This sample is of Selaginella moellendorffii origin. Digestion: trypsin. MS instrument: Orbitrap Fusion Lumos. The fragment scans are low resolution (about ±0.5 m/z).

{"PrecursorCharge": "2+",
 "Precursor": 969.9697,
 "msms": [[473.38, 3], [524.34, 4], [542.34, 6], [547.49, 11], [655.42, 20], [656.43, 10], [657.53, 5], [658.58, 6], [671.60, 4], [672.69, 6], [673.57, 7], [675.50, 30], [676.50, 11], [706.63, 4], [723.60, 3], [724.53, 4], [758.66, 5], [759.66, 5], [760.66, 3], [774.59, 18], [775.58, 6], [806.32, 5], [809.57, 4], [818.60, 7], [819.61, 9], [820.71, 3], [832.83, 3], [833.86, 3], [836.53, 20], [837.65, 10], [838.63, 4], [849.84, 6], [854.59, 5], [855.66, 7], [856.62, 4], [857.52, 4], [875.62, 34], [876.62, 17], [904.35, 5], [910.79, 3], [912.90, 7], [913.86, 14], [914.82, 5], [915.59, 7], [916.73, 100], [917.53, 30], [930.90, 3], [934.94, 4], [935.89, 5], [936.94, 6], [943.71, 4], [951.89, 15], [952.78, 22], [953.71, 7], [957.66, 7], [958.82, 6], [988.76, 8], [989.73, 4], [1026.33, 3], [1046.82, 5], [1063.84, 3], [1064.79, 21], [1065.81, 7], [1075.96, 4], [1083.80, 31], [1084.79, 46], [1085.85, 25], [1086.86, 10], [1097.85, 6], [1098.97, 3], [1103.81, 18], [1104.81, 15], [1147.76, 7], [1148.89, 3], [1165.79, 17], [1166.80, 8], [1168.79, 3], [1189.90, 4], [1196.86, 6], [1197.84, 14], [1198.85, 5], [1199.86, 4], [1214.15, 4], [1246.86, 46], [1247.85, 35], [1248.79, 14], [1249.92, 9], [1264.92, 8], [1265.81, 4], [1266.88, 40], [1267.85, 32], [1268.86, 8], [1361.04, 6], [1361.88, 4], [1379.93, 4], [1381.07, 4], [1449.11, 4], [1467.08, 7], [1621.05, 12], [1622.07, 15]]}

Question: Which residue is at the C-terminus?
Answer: K (lysine).

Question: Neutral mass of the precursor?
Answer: Subtract 1.00728 from the m/z and multiply the result by 2: 1937.925 Da.

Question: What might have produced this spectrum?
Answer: (ac)-AQSGSSIYDLTVQDIDGK
Assignment confidence: 0.99
Could also be: none

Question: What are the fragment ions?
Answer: b5 (473.38) | b6-H2O (542.34) | y5 (547.49) | b7-H2O (655.42) | y6-NH3 (658.58) | b7 (673.57) | y6 (675.50) | y6 iso1 (676.50) | y7 (774.59) | y7 iso1 (775.58) | b8-H2O (818.60) | b8-NH3 (819.61) | b8-NH3 iso1 (820.71) | b8 (836.53) | b8 iso1 (837.65) | y8 (875.62) | y8 iso1 (876.62) | y17 2+ (913.86) | y9 (988.76) | y9 iso1 (989.73) | b10-H2O (1046.82) | b10 (1064.79) | b10 iso1 (1065.81) | y10 (1103.81) | y10 iso1 (1104.81) | b11-H2O (1147.76) | b11 (1165.79) | b11 iso1 (1166.80) | b12-H2O (1246.86) | b12-H2O iso1 (1247.85) | b12 (1264.92) | b12 iso1 (1265.81) | y11 (1266.88) | y11 iso1 (1267.85) | y12 (1379.93) | y12 iso1 (1381.07) | y13 (1467.08) | b15 (1621.05)

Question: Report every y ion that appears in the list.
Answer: y5, y6, y7, y8, y9, y10, y11, y12, y13 and y17.

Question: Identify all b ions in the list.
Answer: b5, b7, b8, b10, b11, b12 and b15.

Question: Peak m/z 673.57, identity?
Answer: mz=673.57; ion=b7; description=the first 7 residues (AQSGSSI), charge 1+